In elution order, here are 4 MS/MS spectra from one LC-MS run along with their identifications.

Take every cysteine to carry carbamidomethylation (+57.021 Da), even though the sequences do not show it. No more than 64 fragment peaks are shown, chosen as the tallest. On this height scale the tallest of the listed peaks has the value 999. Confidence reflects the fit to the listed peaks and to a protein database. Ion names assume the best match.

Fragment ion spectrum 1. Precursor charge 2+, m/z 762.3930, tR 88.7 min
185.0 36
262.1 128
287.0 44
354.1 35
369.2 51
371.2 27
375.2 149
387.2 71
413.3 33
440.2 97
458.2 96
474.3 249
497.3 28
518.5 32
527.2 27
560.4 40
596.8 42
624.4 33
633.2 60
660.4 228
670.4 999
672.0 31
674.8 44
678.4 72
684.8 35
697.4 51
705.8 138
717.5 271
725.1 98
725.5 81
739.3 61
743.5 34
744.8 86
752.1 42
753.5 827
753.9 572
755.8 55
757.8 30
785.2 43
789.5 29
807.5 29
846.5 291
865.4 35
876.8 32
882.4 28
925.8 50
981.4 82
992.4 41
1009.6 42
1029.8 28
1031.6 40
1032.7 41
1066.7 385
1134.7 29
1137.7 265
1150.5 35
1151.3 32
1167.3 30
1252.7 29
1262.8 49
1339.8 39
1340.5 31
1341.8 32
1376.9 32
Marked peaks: 262.1 [y2]; 375.2 [y3]; 474.3 [y4]; 660.4 [y6]; 717.5 [y7]; 846.5 [y8]; 1009.6 [y9]; 1066.7 [y10]; 1137.7 [y11]; 1252.7 [y12]; 1339.8 [y13]; 670.4 [y13(2+)]; 705.8 [y14(2+)]; 185.0 [b2]; 387.2 [b4]; 458.2 [b5]; 678.4 [b7]; 807.5 [b8]; 992.4 [y9-17]; 369.2 [b4-18]; 440.2 [b5-18]; 497.3 [b6-18]; 753.5 [parent-18(2+)]
Candidate: IASN(+0.98)AGYEGSVVIDK - 0.99
Modifications: deamidation on N4; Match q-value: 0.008

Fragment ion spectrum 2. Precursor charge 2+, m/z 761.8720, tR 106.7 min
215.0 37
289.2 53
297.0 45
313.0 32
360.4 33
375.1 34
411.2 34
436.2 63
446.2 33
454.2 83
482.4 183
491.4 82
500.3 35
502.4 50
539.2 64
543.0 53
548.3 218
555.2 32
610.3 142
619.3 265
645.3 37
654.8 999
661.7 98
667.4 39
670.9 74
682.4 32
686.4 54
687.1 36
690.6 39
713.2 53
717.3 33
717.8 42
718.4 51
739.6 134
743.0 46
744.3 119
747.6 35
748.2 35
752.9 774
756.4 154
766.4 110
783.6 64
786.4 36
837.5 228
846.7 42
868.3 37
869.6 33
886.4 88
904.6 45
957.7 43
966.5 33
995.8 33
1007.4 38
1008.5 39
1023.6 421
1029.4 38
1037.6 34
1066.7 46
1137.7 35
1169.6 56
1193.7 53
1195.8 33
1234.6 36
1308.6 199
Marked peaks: 289.2 [y3]; 491.4 [y5]; 548.3 [y6]; 619.3 [y7]; 766.4 [y8]; 837.5 [y9]; 966.5 [y10]; 1023.6 [y11]; 1193.7 [y13]; 1308.6 [y14]; 654.8 [y14(2+)]; 500.3 [b5]; 686.4 [b7]; 904.6 [b9]; 1234.6 [b13]; 482.4 [b5-18]; 886.4 [b9-18]; 752.9 [parent-18(2+)]
Candidate: TLN(+0.98)GLGEAFAGSDAAK - 0.98
Modifications: deamidation on N3; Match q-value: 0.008

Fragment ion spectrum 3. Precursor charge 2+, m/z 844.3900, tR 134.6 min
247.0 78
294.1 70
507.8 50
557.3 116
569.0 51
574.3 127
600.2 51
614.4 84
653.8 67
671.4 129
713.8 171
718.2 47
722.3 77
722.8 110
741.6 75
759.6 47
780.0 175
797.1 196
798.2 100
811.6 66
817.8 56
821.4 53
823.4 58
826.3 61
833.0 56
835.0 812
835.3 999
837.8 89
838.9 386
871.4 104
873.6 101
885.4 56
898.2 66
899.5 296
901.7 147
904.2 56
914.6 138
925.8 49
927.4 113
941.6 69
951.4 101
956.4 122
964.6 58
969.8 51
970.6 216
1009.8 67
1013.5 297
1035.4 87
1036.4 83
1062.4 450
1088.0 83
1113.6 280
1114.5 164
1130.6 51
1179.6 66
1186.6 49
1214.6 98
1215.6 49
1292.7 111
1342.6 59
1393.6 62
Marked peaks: 901.7 [y7]; 1113.6 [y9]; 614.4 [y10(2+)]; 1342.6 [y11]; 574.3 [b5]; 1179.6 [b10]; 1292.7 [b11]; 1393.6 [b12]; 557.3 [b5-17 or y9(2+)]; 671.4 [y5 or b6]; 835.3 [parent-18(2+)]; 1114.5 [y9+i]
Candidate: GWTDNPDTEYLTFK with an M+1 precursor - 0.99
Modifications: none

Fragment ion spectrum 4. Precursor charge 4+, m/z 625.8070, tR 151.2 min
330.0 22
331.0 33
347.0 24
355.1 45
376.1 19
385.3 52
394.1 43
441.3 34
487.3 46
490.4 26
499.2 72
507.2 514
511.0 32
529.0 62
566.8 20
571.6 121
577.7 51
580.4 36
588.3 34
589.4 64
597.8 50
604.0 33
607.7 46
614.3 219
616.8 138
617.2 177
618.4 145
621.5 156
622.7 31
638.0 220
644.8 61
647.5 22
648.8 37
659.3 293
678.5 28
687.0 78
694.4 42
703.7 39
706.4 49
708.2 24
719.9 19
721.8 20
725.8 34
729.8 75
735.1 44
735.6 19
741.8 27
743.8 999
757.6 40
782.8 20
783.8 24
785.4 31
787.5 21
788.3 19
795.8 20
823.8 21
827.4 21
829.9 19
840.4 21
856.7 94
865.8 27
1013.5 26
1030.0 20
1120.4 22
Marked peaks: 441.3 [y3]; 588.3 [y4]; 659.3 [y5]; 787.5 [y6]; 1013.5 [y8]; 507.2 [y8(2+)]; 589.4 [b5]; 743.8 [b13(2+)]; 856.7 [b15(2+)]; 571.6 [b15(3+)]; 614.3 [b16(3+)]; 638.0 [b17(3+) or y16(3+)]
Candidate: AFKEICEGVHDSIPEQAFYMK with an M+1 precursor - 0.99
Modifications: only the fixed ones; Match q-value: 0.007

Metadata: The sample was sourced from Desulfosarcina variabilis str. Montpellier. Recorded for this sample: strain: 3be13; material: cell pellet. Protease: trypsin. The data come from Bruker Daltonics amaZon series. Low-resolution MS/MS; allow 0.5 m/z on fragment masses.